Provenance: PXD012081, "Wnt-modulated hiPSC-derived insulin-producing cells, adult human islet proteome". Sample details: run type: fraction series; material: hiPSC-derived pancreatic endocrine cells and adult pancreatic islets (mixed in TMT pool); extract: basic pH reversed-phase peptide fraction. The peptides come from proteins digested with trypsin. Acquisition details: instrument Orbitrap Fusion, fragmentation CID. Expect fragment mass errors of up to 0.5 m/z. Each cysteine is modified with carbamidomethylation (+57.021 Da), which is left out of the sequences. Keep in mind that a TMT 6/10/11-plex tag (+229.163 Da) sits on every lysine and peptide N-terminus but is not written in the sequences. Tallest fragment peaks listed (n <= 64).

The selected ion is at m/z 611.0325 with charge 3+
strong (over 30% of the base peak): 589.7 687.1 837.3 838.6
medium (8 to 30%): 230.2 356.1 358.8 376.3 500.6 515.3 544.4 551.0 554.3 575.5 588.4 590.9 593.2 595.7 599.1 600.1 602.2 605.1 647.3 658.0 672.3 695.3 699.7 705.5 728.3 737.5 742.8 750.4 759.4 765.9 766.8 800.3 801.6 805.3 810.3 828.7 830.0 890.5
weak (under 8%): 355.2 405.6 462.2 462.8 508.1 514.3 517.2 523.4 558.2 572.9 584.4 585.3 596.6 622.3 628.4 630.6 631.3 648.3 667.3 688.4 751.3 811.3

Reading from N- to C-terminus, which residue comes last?
Lysine, symbol K.

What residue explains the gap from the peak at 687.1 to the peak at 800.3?
Measured gap 113.2 versus residue mass 113.1: a match to leucine or isoleucine (L/I).

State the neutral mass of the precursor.
1830.076 Da, calculated as (m/z − 1.00728) × 3.

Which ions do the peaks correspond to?
y4(2+) 358.8; y7(2+) 572.9; y8(2+) 622.3; y9(2+) 658.0; y11(2+) 765.9; b3 517.2; b5 687.1; b6 800.3; b8(2+) 558.2; b11(2+) 728.3; y1 or y7-H2O(3+) 376.3; precursor-H2O(3+) 605.1

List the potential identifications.
1) ASEAVLWEALRK | confident, 99%

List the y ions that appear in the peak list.
y4, y7, y8, y9 and y11.